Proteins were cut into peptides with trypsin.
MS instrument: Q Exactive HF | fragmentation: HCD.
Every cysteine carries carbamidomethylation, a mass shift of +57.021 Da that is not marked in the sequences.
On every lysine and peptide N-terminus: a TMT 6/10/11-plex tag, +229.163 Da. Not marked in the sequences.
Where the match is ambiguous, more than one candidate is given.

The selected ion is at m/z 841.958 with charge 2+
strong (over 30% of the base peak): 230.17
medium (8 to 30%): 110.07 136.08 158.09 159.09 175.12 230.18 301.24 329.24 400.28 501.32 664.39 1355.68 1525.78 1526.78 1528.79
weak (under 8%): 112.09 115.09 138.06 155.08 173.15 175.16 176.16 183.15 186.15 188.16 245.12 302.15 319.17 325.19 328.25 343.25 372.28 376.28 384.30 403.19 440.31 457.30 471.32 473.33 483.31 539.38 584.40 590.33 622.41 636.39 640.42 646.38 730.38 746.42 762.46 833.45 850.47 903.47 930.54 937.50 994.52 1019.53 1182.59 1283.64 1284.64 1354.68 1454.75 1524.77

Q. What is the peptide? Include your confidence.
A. VATYWSGVGLTGSR - 99%

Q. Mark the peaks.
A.
m/z 230.17: cleaved tag
m/z 329.24: b1
m/z 301.24: a1
m/z 400.28: b2
m/z 501.32: b3
m/z 175.12: y1
m/z 664.39: b4
m/z 136.08: Imm-Y
m/z 159.09: Imm-W
m/z 158.09: y1-NH3
m/z 833.45: y9
m/z 1019.53: y10
m/z 636.39: a4
m/z 1354.68: y13
m/z 746.42: y8
m/z 994.52: b7
m/z 473.33: a3
m/z 483.31: b3-H2O
m/z 302.15: y3-NH3
m/z 403.19: y4-NH3
m/z 1182.59: y11
m/z 646.38: b4-H2O
m/z 372.28: a2
m/z 1284.64: y12 isotope
m/z 1283.64: y12
m/z 850.47: b5
m/z 112.09: Imm-R-NH3
m/z 937.50: b6
m/z 319.17: y3
m/z 245.12: y2-NH3
m/z 590.33: y6

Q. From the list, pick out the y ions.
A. y1, y3, y6, y8, y9, y10, y11, y12 and y13.